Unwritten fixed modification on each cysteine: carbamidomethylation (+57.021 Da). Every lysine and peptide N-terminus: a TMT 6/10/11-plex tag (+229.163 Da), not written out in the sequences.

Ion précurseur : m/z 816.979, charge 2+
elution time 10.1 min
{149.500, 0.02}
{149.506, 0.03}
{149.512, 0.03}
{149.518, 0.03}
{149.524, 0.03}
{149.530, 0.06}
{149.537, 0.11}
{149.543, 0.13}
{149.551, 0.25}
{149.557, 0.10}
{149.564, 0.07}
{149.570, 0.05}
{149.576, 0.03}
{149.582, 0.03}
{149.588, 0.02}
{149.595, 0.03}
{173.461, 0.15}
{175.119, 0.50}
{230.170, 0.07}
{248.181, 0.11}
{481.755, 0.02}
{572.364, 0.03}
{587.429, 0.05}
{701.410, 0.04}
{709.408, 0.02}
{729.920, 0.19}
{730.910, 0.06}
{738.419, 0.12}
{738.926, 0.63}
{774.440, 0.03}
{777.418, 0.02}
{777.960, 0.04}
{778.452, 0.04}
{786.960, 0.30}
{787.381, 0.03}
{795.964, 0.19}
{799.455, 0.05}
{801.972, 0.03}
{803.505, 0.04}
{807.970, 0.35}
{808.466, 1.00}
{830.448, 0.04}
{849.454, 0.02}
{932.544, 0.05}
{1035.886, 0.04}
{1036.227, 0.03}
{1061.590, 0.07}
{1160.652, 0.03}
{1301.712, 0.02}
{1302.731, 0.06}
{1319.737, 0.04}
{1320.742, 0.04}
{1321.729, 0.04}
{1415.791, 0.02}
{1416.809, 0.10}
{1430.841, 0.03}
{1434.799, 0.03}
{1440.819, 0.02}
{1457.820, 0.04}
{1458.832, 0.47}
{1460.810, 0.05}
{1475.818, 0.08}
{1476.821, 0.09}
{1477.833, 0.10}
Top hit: KSEEEVAARR, 99%
Modified residues: only the fixed ones
Elemental formula: C63[13C]8H123N19[15N]2O22
Calculated mass: 1631.9361 Da
Explained intensity: 46%
Bonds covered: 7 of 9
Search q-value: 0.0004
Protein match: Lactotransferrin (LTF, P02788)
Location: 352-361
Order taken from the database: S2-E3
Ion assignments: {"y1+": 175.119, "y5+": 572.364, "y6+": 701.410, "y7+": 830.448, "b1+": 587.429, "b3+": 803.505, "b4+": 932.544, "b5+": 1061.590, "b6+": 1160.652, "b8+": 1302.731, "b9+": 1458.832, "b9++": 729.920, "b9-H2O+": 1440.819, "a9+": 1430.841, "precursor-H2O++": 807.970, "precursor-NH3++": 808.466, "tag ion": 230.170}

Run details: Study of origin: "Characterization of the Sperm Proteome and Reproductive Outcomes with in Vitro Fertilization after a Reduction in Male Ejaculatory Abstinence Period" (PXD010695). Origin (species): Homo sapiens. Sample details: material: sperm from semen; clinical group: normal. The proteins had been digested by trypsin. The instrument in this experiment was Orbitrap Fusion; ions were fragmented by HCD.